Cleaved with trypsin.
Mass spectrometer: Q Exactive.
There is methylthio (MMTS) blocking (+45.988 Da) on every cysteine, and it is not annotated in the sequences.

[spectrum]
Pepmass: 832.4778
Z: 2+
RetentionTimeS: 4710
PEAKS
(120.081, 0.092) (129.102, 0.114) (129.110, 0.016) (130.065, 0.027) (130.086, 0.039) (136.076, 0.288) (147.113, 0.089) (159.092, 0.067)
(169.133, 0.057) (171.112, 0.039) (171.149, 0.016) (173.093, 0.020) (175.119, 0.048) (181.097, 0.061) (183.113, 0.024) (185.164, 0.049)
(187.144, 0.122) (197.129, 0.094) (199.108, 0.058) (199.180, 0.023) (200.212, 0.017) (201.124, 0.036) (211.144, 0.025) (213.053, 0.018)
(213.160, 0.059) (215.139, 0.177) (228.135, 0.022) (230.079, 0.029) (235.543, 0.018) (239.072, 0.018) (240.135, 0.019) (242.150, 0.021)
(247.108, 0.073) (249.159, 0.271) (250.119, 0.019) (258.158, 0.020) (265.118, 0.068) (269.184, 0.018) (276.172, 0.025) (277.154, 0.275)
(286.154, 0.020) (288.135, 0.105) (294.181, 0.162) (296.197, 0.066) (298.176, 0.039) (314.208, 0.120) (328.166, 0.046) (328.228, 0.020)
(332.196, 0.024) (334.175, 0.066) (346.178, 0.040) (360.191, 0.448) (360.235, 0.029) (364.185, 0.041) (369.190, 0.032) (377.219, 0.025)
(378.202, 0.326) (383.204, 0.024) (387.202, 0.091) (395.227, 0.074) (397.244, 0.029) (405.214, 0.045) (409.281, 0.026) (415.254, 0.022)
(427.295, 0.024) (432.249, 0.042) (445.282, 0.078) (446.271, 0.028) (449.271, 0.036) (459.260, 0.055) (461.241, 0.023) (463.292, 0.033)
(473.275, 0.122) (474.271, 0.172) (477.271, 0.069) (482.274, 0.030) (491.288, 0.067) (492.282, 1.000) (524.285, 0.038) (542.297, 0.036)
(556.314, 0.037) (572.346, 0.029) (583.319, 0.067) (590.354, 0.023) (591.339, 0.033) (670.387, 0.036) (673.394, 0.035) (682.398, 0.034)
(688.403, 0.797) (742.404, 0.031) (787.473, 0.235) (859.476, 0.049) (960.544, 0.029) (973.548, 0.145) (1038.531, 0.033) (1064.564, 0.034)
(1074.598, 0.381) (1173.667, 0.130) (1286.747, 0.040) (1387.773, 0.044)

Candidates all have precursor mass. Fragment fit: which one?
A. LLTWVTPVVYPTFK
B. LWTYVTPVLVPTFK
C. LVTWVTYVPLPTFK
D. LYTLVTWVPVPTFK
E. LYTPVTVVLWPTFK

Answer: D

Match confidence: confident, 99%
Peak labels: 120.081 -> immonium F, 129.102 -> y1-H2O, 130.086 -> y1-NH3, 136.076 -> immonium Y, 147.113 -> y1, 159.092 -> immonium W, 169.133 -> internal-VP-CO, 171.112 -> internal-PT-CO, 181.097 -> internal-PT-H2O, 183.113 -> internal-VT-H2O, 185.164 -> internal-LV-CO, 187.144 -> internal-TL-CO, 197.129 -> internal-VP, 199.108 -> internal-PT, 201.124 -> internal-VT, 213.160 -> internal-LV, 215.139 -> internal-TL, 247.108 -> internal-YT-H2O, 249.159 -> a2, 258.158 -> internal-WV-CO, 265.118 -> internal-YT, 276.172 -> y2-H2O, 277.154 -> b2, 286.154 -> internal-WV, 288.135 -> internal-TW, 294.181 -> y2, 296.197 -> internal-VPV, 298.176 -> internal-VPT, 314.208 -> internal-TLV, 328.166 -> internal-PTF-H2O, 346.178 -> internal-PTF, 360.191 -> b3-H2O, 369.190 -> internal-VTW-H2O, 377.219 -> y3-H2O, 378.202 -> b3, 383.204 -> internal-WVP, 387.202 -> internal-VTW, 395.227 -> y3, 415.254 -> internal-TLVT, 463.292 -> a4, 473.275 -> b4-H2O, 474.271 -> y4-H2O, 477.271 -> internal-YTLV, 482.274 -> internal-WVPV, 491.288 -> b4, 492.282 -> y4, 542.297 -> internal-PVPTF, 572.346 -> b5-H2O, 590.354 -> b5, 670.387 -> y6-H2O, 673.394 -> b6-H2O, 688.403 -> y6, 787.473 -> y7, 859.476 -> b7-H2O, 973.548 -> y8, 1074.598 -> y9, 1173.667 -> y10, 1286.747 -> y11